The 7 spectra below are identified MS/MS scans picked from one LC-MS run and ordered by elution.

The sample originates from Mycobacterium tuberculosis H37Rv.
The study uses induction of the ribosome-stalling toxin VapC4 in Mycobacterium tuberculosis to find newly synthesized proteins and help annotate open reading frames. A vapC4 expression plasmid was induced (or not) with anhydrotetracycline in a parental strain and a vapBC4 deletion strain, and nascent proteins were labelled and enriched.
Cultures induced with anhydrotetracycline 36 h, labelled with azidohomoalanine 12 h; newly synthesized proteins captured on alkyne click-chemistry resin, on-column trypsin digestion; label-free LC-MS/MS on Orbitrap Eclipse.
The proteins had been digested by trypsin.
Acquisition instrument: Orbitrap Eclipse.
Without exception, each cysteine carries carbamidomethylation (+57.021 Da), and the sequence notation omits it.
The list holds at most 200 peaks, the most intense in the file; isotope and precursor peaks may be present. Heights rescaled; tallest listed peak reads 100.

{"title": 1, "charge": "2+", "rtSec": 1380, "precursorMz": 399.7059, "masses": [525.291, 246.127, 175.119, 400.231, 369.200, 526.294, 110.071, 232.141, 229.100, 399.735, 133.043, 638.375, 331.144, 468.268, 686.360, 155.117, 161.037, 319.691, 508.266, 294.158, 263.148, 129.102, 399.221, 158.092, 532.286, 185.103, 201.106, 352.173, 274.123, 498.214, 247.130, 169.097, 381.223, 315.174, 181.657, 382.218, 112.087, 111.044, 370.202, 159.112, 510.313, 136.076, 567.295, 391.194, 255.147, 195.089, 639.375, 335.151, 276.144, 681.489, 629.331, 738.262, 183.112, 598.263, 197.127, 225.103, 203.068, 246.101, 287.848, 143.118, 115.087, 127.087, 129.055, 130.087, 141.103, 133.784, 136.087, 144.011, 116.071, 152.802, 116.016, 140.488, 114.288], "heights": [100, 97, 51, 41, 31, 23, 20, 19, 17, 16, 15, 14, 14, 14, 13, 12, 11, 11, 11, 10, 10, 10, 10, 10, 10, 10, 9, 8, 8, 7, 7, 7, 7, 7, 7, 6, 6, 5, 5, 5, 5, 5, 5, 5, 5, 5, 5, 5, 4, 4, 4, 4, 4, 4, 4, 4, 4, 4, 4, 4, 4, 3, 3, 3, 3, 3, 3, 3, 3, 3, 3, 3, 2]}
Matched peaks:
ion	m/z
imm(H)	110.071
imm(R-NH3)	112.087
a(1)	133.043
y(1)-NH3	158.092
y(1)	175.119
int. HG	195.089
y(2)	232.141
a(2)	246.127
a(2) M+1	247.130
y(5)²⁺	263.148
b(2)	274.123
int. GVH	294.158
y(6)²⁺	319.691
b(3)	331.144
y(3)-NH3	352.173
y(3)	369.200
y(3) M+1	370.202
p-NH3²⁺	391.194
y(4)	468.268
y(5)-NH3	508.266
y(5)	525.291
y(5) M+1	526.294
y(6)	638.375
y(6) M+1	639.375
Interpretation: CLGVHGR
Confidence in the match: 99%
Mass error: +0.8 ppm; Cleavages seen: 6 of 6

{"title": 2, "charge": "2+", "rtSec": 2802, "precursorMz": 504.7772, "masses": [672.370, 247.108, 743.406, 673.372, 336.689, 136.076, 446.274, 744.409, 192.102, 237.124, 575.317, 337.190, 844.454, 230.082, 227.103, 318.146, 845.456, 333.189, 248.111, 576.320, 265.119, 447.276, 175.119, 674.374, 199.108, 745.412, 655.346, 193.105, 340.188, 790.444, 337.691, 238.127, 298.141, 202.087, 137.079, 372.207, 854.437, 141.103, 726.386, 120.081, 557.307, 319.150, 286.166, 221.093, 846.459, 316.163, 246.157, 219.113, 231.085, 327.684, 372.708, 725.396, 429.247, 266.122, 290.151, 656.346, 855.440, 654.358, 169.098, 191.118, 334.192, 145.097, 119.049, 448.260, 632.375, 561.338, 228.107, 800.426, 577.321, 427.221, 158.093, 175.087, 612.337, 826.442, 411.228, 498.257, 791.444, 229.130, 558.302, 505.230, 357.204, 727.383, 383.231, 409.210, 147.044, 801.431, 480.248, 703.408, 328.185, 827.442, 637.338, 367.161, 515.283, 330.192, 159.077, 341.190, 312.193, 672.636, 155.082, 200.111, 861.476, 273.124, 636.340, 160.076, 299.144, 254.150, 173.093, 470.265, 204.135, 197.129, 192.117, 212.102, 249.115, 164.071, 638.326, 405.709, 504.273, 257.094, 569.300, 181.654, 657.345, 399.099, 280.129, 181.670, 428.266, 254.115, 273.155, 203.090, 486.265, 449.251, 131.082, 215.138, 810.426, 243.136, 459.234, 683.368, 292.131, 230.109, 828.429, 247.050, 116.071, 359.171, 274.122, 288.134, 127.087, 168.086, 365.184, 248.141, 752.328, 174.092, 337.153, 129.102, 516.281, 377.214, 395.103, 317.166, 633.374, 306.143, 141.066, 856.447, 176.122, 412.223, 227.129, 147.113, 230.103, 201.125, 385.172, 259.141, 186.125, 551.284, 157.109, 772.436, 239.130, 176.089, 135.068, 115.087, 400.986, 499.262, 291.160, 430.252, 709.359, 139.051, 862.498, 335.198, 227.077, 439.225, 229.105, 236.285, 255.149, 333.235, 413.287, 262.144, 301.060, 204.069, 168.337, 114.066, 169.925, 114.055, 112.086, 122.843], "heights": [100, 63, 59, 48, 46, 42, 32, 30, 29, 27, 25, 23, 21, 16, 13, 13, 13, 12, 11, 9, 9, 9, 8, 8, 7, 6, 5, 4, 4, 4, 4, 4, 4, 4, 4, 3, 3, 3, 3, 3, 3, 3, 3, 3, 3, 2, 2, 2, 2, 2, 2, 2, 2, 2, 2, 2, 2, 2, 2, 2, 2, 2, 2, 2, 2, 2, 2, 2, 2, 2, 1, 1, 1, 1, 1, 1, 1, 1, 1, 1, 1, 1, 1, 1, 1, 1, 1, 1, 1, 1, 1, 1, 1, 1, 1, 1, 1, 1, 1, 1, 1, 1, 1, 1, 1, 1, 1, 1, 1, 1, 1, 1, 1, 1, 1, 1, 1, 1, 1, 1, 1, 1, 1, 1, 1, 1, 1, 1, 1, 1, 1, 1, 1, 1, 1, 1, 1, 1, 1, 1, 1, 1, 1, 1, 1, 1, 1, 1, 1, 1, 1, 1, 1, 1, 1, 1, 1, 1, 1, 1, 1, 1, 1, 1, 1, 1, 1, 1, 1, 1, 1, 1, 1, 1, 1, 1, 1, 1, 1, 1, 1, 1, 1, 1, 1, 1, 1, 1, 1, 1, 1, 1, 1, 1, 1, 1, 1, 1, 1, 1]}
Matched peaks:
ion	m/z
imm(R-NH3)	112.086
imm(F)	120.081
y(1)-H2O	157.109
y(1)-NH3	158.093
y(1)	175.119
y(1) M+1	176.122
a(2)	191.118
b(2)	219.113
y(2)-NH3	259.141
b(3)-H2O	288.134
b(3)	306.143
b(4)-H2O	359.171
y(3)	377.214
y(5)	561.338
y(6)	632.375
y(6) M+1	633.374
y(7)	703.408
y(8)-H2O	772.436
y(8)	790.444
y(8) M+1	791.444
y(9)-NH3	844.454
y(9)-NH3 M+1	845.456
y(9)-NH3 M+2	846.459
y(9)	861.476
Interpretation: FASAAIATTR
Confidence in the match: 90%
Mass error: -0.1 ppm; Cleavages seen: 7 of 9
Further peaks fit a co-eluting peptide: YTAPEISAR (2+, m/z 504.26): y(2) 246.157, b(2) 265.119, y(3) 333.189, y(4) 446.274, y(5) 575.317, y(6) 672.370, y(7) 743.406

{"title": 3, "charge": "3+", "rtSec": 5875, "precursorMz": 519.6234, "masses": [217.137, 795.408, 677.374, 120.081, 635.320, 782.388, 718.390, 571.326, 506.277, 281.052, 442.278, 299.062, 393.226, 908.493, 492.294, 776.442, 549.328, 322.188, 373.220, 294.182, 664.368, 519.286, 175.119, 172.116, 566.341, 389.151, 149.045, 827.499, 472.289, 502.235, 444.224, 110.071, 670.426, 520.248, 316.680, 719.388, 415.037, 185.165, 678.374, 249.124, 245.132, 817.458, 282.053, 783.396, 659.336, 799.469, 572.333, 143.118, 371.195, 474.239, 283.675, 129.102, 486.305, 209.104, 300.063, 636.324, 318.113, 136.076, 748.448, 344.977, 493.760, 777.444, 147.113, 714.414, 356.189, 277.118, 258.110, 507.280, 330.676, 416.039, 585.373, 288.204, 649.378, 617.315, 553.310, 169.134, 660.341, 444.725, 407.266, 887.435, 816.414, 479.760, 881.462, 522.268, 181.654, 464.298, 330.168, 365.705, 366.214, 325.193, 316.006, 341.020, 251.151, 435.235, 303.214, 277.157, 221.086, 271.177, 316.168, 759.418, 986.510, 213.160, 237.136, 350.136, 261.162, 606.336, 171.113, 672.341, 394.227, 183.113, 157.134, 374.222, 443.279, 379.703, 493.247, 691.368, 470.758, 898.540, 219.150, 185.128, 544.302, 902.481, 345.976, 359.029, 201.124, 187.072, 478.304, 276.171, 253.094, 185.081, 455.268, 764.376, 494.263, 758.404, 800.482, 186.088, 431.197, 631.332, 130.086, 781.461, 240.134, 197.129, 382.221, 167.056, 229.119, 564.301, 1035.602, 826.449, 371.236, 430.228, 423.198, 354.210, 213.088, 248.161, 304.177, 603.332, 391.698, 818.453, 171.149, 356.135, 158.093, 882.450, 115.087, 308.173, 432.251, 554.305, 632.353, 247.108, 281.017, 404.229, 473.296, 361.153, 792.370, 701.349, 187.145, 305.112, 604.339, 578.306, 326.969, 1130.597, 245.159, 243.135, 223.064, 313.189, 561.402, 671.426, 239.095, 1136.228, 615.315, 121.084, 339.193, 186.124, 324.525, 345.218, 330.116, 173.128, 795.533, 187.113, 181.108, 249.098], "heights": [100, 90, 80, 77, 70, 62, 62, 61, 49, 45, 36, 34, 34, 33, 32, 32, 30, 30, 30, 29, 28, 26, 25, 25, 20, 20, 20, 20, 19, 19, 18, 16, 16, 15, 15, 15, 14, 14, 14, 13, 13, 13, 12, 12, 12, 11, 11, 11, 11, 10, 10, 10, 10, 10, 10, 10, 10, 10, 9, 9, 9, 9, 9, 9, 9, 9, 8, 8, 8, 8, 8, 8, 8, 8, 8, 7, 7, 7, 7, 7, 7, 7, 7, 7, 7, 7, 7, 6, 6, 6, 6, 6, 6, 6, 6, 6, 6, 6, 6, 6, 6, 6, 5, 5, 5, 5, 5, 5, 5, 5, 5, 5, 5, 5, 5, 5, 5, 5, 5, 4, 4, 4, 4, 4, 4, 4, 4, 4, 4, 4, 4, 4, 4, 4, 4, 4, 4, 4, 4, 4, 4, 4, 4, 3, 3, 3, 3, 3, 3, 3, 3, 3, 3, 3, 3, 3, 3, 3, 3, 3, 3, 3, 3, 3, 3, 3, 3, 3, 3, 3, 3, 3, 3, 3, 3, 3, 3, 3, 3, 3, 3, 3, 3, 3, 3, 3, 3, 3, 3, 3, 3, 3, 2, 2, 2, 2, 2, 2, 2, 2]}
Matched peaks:
ion	m/z
imm(H)	110.071
y(1)-NH3	158.093
y(1)	175.119
y(3)²⁺	187.113
y(2)	276.171
b(6)²⁺	330.168
y(3)-NH3	356.189
y(3)	373.220
y(3) M+1	374.222
b(7)²⁺	379.703
b(4)	423.198
b(8)²⁺	444.224
b(8)²⁺ M+1	444.725
y(4)-NH3	455.268
y(4)	472.289
y(4) M+1	473.296
b(9)²⁺	493.760
b(9)²⁺ M+1	494.263
b(5)	522.268
b(12)-H2O²⁺	632.353
y(6)	670.426
y(6) M+1	671.426
b(7)	758.404
y(7)-H2O	781.461
y(7)	799.469
b(8)	887.435
y(8)	898.540
b(9)	986.510
y(9)	1035.602
Interpretation: GDLHVHVEVVVPTR
Confidence in the match: 90%
Mass error: +0.8 ppm; Cleavages seen: 10 of 13
Further peaks fit a co-eluting peptide: ALHAVGQVFEAM(+15.99)IR (3+, m/z 519.95): b(2) 185.128, y(2) 288.204, b(3) 322.188, b(4) 393.226, b(5) 492.294, y(4) 506.277, y(5) 635.320, b(7) 677.374, b(8) 776.442, y(6) 782.388, y(7) 881.462

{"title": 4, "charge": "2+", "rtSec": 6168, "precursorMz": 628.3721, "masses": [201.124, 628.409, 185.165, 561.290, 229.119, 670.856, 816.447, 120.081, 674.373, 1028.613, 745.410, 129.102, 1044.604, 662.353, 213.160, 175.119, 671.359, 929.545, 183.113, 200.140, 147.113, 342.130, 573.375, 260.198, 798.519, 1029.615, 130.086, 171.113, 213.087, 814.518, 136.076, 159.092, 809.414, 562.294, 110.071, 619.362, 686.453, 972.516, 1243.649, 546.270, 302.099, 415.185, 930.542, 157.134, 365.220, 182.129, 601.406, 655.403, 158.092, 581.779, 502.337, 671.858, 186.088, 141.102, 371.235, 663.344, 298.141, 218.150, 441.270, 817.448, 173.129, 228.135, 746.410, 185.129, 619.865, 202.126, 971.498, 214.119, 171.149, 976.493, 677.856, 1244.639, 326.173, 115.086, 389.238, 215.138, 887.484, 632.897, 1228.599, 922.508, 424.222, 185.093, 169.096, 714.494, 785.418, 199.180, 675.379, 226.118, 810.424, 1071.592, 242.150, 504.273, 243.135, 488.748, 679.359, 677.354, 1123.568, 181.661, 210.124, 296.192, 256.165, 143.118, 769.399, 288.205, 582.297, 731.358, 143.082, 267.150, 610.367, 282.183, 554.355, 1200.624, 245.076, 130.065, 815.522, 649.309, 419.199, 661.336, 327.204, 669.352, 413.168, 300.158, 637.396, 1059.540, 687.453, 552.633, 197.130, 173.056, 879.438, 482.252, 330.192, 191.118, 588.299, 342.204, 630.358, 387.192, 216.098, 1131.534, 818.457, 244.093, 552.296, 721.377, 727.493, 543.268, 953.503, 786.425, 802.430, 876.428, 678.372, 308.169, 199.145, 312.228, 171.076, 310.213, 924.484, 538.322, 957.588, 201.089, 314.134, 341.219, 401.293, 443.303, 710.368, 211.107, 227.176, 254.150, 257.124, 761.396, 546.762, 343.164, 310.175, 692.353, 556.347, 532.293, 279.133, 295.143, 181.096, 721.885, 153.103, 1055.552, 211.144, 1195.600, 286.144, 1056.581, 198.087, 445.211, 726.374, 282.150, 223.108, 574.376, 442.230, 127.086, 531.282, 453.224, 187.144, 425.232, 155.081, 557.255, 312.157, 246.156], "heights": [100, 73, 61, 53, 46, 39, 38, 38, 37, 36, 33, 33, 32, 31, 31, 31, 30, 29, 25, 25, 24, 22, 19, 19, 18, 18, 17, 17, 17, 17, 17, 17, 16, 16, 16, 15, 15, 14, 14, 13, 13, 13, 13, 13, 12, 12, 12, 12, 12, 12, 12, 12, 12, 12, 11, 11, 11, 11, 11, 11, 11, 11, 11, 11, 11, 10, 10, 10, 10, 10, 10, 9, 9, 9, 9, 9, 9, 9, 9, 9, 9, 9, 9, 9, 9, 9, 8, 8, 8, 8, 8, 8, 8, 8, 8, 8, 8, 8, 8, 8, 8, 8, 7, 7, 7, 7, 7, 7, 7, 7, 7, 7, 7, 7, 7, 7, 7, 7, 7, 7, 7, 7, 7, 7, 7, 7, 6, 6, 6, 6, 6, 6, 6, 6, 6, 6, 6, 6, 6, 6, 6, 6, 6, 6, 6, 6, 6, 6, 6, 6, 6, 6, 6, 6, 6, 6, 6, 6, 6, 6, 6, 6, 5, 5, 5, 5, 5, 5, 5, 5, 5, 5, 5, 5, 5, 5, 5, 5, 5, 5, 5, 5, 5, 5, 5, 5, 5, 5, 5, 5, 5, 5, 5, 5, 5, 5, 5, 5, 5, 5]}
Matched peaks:
ion	m/z
y(1)-NH3	158.092
y(1)	175.119
a(2)	200.140
b(2)-H2O	210.124
b(2)-NH3	211.107
b(2)	228.135
y(2)	288.205
b(3)-NH3	310.175
b(3)	327.204
y(3)	401.293
b(4)-H2O	424.222
b(4)	442.230
y(4)	502.337
y(5)-NH3	556.347
y(5)	573.375
y(5) M+1	574.376
p-H2O²⁺	619.362
p-H2O²⁺ M+1	619.865
y(6)	686.453
y(6) M+1	687.453
y(7)	814.518
y(7) M+1	815.522
y(8)	929.545
y(8) M+1	930.542
y(9)	1028.613
y(9) M+1	1029.615
Interpretation: QVVDQLATLLR
Confidence in the match: 99%
Mass error: +0.0 ppm; Cleavages seen: 9 of 10
Further peaks fit a co-eluting peptide: LVVELTPDEAAALGDELK (3+, m/z 628.34): y(1) 147.113, b(2) 213.160, y(2) 260.198, b(3) 312.228, y(3) 389.238, b(4) 441.270, b(5) 554.355, y(5) 561.290, b(6) 655.403, y(6) 674.373, y(7) 745.410, y(8) 816.447, y(9) 887.484

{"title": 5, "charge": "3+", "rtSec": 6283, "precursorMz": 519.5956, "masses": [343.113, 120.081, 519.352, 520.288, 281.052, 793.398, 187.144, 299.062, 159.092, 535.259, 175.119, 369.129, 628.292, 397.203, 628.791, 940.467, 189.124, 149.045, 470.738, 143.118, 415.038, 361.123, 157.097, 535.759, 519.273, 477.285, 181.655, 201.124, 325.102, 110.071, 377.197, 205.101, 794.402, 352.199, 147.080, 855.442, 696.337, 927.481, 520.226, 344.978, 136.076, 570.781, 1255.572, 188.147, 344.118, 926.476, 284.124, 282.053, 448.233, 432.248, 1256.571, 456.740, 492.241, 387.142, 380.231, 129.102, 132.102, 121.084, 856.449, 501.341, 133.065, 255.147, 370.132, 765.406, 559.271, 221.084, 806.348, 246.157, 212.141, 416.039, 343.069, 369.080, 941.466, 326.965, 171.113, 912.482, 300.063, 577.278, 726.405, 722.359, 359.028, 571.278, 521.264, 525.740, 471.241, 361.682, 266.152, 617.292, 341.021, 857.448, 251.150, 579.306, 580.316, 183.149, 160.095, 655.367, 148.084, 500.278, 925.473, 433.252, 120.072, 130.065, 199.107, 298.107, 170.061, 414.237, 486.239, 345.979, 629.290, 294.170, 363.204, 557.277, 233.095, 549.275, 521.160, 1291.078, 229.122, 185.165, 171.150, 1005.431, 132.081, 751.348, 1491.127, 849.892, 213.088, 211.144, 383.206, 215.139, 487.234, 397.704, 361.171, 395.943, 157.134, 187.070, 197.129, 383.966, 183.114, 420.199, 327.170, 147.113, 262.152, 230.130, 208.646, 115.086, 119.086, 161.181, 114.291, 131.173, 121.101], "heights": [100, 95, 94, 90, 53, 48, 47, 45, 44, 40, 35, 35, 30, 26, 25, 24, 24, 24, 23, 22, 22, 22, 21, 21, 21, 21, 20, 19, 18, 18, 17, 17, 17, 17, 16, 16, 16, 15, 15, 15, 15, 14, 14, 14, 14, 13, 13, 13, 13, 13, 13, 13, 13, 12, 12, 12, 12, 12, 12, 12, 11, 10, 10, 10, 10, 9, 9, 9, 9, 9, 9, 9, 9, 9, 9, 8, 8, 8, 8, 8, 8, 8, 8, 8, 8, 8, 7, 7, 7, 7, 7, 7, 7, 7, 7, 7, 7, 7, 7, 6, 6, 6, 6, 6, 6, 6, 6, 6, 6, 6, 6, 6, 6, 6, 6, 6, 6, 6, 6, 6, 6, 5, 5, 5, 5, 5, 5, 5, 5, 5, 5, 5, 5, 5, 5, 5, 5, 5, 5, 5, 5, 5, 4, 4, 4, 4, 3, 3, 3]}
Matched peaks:
ion	m/z
imm(H)	110.071
imm(F)	120.081
imm(F) M+1	121.084
y(1)	132.102
y(2)-H2O	171.113
y(2)	189.124
b(2)	294.170
b(6)²⁺	361.682
b(7)²⁺	397.203
b(7)²⁺ M+1	397.704
b(8)²⁺	470.738
b(8)²⁺ M+1	471.241
b(9)²⁺	535.259
b(9)²⁺ M+1	535.759
b(10)²⁺	570.781
b(10)²⁺ M+1	571.278
b(11)²⁺	628.292
b(11)²⁺ M+1	628.791
b(11)²⁺ M+2	629.290
b(6)	722.359
a(7)	765.406
b(7)	793.398
b(7) M+1	794.402
b(8)	940.467
b(8) M+1	941.466
b(11)	1255.572
b(11) M+1	1256.571
Interpretation: HRLEEGAFEADLGL
Confidence in the match: 99%
Mass error: +1.2 ppm; Cleavages seen: 9 of 13

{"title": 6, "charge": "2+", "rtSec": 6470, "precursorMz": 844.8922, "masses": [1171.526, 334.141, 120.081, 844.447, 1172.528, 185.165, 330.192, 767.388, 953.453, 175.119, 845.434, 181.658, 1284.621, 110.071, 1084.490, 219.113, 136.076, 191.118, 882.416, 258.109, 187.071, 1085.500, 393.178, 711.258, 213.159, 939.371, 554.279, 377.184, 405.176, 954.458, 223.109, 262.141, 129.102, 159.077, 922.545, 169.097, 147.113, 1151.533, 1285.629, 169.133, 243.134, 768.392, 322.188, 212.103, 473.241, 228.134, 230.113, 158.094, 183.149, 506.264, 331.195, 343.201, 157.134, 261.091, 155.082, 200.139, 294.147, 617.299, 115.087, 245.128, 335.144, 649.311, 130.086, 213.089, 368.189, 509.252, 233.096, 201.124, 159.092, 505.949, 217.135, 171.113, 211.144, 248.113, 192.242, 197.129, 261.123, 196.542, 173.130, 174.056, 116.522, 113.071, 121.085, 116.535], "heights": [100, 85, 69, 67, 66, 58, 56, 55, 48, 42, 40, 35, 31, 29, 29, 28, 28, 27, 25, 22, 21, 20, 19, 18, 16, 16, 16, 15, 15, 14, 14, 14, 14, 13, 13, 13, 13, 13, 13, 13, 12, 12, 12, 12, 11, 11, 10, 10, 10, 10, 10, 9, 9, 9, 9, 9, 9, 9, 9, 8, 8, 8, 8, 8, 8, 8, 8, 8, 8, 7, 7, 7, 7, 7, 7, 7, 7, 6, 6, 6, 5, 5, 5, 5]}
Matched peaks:
ion	m/z
imm(F)	120.081
imm(F) M+1	121.085
y(1)-NH3	158.094
int. AD-CO	159.077
int. LS-CO	173.130
y(1)	175.119
int. AD	187.071
a(2)	191.118
int. LS	201.124
b(2)	219.113
int. MT	233.096
int. ADA	258.109
y(2)	322.188
b(3)	334.141
b(3) M+1	335.144
a(4)	377.184
b(4)	405.176
y(4)	554.279
y(6)	767.388
y(6) M+1	768.392
y(7)	882.416
y(8)	953.453
y(8) M+1	954.458
y(9)	1084.490
y(9) M+1	1085.500
y(10)	1171.526
y(10) M+1	1172.528
y(11)	1284.621
y(11) M+1	1285.629
Interpretation: FADALSMADNVMTFR
Confidence in the match: 99%
Mass error: +0.0 ppm; Cleavages seen: 11 of 14

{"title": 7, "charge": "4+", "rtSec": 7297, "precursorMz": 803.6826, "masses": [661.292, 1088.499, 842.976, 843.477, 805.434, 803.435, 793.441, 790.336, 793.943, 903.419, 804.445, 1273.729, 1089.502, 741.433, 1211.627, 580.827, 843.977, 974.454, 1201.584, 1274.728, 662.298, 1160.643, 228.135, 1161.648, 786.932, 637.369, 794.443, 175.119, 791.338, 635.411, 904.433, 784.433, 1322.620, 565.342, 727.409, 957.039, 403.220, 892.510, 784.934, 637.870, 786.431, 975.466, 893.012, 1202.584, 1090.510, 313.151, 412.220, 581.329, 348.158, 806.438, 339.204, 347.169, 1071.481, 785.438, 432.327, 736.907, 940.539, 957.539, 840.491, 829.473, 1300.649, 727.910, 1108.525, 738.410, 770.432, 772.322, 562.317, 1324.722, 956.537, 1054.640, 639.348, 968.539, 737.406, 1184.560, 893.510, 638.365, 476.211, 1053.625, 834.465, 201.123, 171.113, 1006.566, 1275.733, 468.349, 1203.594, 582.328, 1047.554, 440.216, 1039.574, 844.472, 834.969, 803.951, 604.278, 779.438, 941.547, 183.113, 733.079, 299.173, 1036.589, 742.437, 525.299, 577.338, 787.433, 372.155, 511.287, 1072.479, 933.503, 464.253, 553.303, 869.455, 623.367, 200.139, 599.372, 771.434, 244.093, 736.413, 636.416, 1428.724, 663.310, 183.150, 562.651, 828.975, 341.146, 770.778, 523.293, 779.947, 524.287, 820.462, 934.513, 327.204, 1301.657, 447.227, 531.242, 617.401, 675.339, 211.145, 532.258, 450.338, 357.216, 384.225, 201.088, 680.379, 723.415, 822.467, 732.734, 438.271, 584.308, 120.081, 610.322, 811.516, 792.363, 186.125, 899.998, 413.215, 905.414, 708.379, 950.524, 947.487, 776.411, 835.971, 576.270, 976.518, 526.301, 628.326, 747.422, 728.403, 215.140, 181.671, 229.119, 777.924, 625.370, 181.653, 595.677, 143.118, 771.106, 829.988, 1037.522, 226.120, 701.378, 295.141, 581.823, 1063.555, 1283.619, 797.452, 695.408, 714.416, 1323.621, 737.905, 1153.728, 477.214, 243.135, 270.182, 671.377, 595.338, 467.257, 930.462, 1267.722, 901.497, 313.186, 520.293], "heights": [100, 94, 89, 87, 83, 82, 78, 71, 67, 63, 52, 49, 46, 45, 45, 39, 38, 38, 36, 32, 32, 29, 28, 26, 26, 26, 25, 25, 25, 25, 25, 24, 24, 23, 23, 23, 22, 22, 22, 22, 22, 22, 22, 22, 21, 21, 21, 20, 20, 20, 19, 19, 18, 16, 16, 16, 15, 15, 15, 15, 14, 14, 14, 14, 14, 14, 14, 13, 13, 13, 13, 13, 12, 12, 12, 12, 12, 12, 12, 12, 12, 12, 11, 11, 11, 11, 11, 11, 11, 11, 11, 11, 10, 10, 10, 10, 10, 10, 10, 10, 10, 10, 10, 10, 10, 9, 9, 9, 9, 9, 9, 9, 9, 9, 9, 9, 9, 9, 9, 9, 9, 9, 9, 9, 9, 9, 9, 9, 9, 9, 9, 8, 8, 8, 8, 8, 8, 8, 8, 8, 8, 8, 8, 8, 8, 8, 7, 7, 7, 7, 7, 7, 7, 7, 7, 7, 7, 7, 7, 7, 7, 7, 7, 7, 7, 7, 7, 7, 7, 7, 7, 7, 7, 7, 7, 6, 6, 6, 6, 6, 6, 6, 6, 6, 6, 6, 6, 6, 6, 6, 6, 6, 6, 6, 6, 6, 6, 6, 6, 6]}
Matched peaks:
ion	m/z
y(1)	175.119
a(2)	183.150
int. VQ-CO	200.139
b(2)	211.145
int. IT	215.140
int. VQ	228.135
int. LE	243.135
a(3)	270.182
int. PTN-H2O	295.141
int. LNA	299.173
int. PTN	313.151
int. NVV	313.186
int. VVQ	327.204
y(3)	347.169
int. GQEG	372.155
int. PTNV	412.220
int. LNLP	438.271
y(4)	476.211
y(4) M+1	477.214
int. PTNVV	511.287
b(11)²⁺	580.827
b(11)²⁺ M+1	581.329
int. PSGVQI	582.328
b(12)²⁺	637.369
b(12)²⁺ M+1	637.870
int. PTNVVQ	639.348
y(6)	661.292
y(6) M+1	662.298
b(7)	695.408
b(14)-H2O²⁺	727.409
b(14)-H2O²⁺ M+1	727.910
b(14)²⁺	736.413
y(7)-H2O	772.322
b(8)-NH3	779.438
b(15)-H2O²⁺	784.433
b(15)-H2O²⁺ M+1	784.934
b(15)-H2O²⁺ M+2	785.438
y(7)	790.336
y(7) M+1	791.338
b(15)²⁺	793.441
b(15)²⁺ M+1	793.943
b(15)²⁺ M+2	794.443
b(16)-NH3²⁺	834.465
b(16)-NH3²⁺ M+1	834.969
b(16)²⁺	842.976
b(16)²⁺ M+1	843.477
b(16)²⁺ M+2	843.977
b(16)²⁺ M+3	844.472
b(17)²⁺	892.510
b(17)²⁺ M+1	893.012
b(17)²⁺ M+2	893.510
y(8)	903.419
b(18)²⁺	956.537
b(18)²⁺ M+1	957.039
b(18)²⁺ M+2	957.539
y(9)	974.454
y(9) M+1	975.466
y(10)-NH3	1071.481
y(10)-NH3 M+1	1072.479
y(10)	1088.499
y(10) M+1	1089.502
y(10) M+2	1090.510
b(11)	1160.643
b(11) M+1	1161.648
y(11)-NH3	1184.560
y(11)	1201.584
y(11) M+1	1202.584
y(11) M+2	1203.594
b(12)	1273.729
b(12) M+1	1274.728
b(12) M+2	1275.733
y(12)-NH3	1283.619
y(12)	1300.649
y(12) M+1	1301.657
y(13)	1428.724
Interpretation: IPSGVQITHLNLPTNVVQVLNALEGQEGDR
Confidence in the match: 99%
Mass error: +0.5 ppm; Cleavages seen: 18 of 29
Further peaks fit a co-eluting peptide: GSGTEVTYELAVDLAVPMIGM(+15.99)LK (3+, m/z 804.08): y(4) 464.253, b(6) 531.242, y(5) 577.338, y(6) 708.379, y(7) 805.434, b(11) 1108.525, b(13) 1322.620